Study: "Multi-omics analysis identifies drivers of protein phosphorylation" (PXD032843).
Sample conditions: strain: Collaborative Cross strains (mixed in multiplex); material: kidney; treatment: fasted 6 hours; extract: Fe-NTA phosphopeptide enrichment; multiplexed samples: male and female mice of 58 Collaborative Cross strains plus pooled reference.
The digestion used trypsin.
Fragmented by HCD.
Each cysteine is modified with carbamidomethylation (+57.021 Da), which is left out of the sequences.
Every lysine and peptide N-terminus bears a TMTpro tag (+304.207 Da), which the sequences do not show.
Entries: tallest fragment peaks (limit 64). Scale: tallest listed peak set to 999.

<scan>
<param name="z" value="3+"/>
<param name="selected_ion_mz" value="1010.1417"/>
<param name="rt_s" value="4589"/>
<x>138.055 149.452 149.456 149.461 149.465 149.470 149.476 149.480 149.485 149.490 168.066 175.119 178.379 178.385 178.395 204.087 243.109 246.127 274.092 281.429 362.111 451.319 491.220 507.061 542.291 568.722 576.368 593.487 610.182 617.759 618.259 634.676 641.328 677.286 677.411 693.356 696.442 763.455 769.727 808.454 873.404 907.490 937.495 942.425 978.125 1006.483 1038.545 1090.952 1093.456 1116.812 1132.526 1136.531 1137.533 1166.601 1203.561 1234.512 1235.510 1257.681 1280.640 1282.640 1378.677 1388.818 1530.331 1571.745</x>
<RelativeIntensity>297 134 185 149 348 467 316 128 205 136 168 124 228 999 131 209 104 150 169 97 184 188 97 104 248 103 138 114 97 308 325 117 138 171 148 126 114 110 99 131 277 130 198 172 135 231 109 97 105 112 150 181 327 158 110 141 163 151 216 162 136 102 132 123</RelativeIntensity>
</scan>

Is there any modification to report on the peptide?
Yes: phosphorylation on S16.

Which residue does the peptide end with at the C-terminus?
R = arginine.

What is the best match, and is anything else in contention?
* SLATMETQNICLQPPS(ph)PVGEDSNR (0.99)

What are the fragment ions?
175.12 y(1), 362.11 int. PPS(ph), 491.22 y(4), 576.37 b(3), 617.76 y(11)^2, 618.26 y(11)^2 iso1, 677.29 y(6), 677.41 b(4), 808.45 b(5), 873.40 y(8), 937.50 b(6), 942.43 y(9)-H3PO4, 1038.55 b(7), 1136.53 y(11)-H3PO4, 1166.60 b(8), 1234.51 y(11), 1235.51 y(11) iso1, 1280.64 b(9)

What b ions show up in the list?
b3, b4, b5, b6, b7, b8 and b9.

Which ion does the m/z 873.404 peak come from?
Ion y(8) is the peak at m/z 873.404: the last 8 residues (PVGEDSNR), charge 1+.

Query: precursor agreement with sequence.
theoretical_mz=1010.1407; error=+1.0 ppm.